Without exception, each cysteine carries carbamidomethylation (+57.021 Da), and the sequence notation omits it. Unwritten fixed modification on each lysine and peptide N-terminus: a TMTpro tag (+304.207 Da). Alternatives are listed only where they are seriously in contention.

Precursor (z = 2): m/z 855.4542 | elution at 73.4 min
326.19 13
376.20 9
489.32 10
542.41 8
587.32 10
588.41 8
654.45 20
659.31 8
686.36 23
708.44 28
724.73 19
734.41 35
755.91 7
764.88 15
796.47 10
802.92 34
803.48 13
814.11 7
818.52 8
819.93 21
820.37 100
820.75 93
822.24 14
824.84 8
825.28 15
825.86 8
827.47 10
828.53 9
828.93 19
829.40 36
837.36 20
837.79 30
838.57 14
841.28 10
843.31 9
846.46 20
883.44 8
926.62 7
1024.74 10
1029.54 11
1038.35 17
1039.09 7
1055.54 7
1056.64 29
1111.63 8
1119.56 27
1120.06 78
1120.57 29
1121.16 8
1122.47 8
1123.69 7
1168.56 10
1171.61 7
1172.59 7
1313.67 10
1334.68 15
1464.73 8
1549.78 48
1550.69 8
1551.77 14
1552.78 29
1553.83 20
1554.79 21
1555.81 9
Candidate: FVLSTGDVPEDAR
Estimated probability: 0.55
Close rivals: anything else [0.45]
Fragment assignments: [(587.32, "y5"), (686.36, "y6"), (841.28, "y8-17"), (846.46, "prec-18^2"), (1024.74, "b7"), (1029.54, "y10-17"), (1464.73, "b11")]

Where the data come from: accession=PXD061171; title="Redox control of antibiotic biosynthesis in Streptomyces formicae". The sample analysed here came from Streptomyces formicae. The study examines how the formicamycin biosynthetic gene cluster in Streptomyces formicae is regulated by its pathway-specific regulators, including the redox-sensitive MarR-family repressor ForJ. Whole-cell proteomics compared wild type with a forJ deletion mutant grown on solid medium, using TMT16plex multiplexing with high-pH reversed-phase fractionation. Conditions of this sample: material: whole-cell biomass; medium: SFM agar; time: 5 days growth. Enzymatic digestion was performed using trypsin. The instrument in this experiment was Orbitrap Eclipse; ions were fragmented by CID. MS2 resolution: low (0.5 m/z tolerance).